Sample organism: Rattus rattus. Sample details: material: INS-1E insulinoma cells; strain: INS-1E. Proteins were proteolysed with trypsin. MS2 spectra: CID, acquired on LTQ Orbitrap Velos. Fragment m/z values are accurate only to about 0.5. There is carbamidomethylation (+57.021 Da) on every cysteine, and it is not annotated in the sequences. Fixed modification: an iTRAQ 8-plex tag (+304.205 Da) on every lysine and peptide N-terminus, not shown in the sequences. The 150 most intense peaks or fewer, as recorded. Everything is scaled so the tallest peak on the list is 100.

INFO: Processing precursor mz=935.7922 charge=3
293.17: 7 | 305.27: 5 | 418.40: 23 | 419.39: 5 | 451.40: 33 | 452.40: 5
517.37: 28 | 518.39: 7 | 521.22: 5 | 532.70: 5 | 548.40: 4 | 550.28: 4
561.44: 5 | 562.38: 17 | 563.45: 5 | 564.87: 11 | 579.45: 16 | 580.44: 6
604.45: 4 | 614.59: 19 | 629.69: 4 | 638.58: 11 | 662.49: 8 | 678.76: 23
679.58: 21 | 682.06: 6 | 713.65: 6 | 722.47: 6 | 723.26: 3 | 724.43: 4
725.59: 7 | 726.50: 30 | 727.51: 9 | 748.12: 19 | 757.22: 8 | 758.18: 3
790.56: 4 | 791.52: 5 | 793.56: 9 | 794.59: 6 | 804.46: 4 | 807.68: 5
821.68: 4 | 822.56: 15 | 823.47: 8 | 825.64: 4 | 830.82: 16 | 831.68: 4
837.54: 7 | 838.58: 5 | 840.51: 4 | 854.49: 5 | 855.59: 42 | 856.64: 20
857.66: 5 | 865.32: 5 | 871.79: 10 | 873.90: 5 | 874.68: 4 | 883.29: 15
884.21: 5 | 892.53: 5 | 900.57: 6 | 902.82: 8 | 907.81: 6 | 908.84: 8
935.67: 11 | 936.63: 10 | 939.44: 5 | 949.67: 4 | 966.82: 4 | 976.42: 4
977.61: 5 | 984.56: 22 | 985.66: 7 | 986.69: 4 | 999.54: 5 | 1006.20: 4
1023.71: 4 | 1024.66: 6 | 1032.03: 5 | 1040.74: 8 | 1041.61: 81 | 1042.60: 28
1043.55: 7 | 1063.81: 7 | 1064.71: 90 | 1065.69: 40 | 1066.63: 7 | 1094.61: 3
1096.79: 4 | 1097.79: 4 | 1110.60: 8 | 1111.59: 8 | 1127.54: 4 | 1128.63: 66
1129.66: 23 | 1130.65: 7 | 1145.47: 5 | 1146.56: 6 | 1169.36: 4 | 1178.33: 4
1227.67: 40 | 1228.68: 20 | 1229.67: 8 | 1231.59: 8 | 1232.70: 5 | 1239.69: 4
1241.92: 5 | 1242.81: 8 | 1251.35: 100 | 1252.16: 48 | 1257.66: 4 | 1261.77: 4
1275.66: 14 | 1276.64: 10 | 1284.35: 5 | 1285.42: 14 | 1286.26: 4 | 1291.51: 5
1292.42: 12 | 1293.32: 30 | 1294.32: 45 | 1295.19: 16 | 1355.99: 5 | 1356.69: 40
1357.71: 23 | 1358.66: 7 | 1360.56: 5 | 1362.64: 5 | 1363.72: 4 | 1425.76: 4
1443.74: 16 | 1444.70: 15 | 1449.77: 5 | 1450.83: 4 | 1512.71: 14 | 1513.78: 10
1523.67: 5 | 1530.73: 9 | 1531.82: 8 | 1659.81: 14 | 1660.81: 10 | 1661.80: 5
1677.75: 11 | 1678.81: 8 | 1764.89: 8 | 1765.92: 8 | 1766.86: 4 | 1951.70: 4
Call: IVSW[+31.9898]LEYESSFSGEEM[+15.9949]QK - 85%
Modifications: dioxidation on W4 and oxidation on M16
Monoisotopic mass: 2804.3676 Da
Mass error: -4.6 ppm
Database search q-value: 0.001
Source protein: Peptidyl-prolyl cis-trans isomerase FKBP4 (Fkbp4, Q9QVC8)
Residues: 296-313
Residues the ladder does not order: L5-E6
Fragment assignments:
ion	m/z
y1	451.40
y2	579.45
y3	726.50
y4	855.59
y5	984.56
y6	1041.61
y7	1128.63
y7++	564.87
y8	1275.66
y8++	638.58
y9	1362.64
y9++	682.06
y10	1449.77
y10++	725.59
y12++	871.79
b1	418.40
b2	517.37
b3	604.45
b4	822.56
b6	1064.71
b7	1227.67
b7++	614.59
b8	1356.69
b9	1443.74
b9++	722.47
b10	1530.73
b12	1764.89
b12++	883.29
b15++	1040.74
y2-H2O	561.44
y2-NH3	562.38
y4-H2O	837.54
y7-H2O	1110.60
y7-NH3	1111.59
y8-H2O	1257.66
b9-H2O	1425.76
b10-H2O++	757.22
b1 isotope	419.39
y1 isotope	452.40
b2 isotope	518.39
y2-NH3 isotope	563.45
y2 isotope	580.44
y3 isotope	727.51
b4 isotope	823.47
y4 isotope	856.64
y5 isotope	985.66
y6 isotope	1042.60
b6 isotope	1065.69
y7 isotope	1129.66
b7 isotope	1228.68
y8 isotope	1276.64
b8 isotope	1357.71
y9 isotope	1363.72
b9 isotope	1444.70
y10 isotope	1450.83
b10 isotope	1531.82
b12 isotope	1765.92